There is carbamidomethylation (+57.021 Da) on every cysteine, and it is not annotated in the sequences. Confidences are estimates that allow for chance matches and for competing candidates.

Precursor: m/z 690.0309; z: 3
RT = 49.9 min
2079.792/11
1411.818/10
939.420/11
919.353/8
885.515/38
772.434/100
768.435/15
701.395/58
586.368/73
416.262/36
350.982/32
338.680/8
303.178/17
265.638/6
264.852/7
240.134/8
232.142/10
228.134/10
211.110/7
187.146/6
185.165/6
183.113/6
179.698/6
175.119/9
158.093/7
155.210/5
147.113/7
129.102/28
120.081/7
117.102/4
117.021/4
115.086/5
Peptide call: VQKQEAENQQLADAVLAGR
Confidence: 0.99
PTMs: none
Formula: C86H146N28O31
Calculated monoisotopic mass: 2067.0709 Da
Mass error: -0.0 ppm
Matched intensity: 65%
Observed mass: 2067.071 Da
Order not shown by the fragments: V1-Q2, K3-Q10, A14-V15
Assignments:
ion	m/z
y8	772.434
y6	586.368
y7	701.395
y9	885.515
y4	416.262
y3	303.178
y2	232.142
b2	228.134
y1	175.119
y1-NH3	158.093
b2-NH3	211.110

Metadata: The material is from Homo sapiens. The spectra were recorded with HCD fragmentation.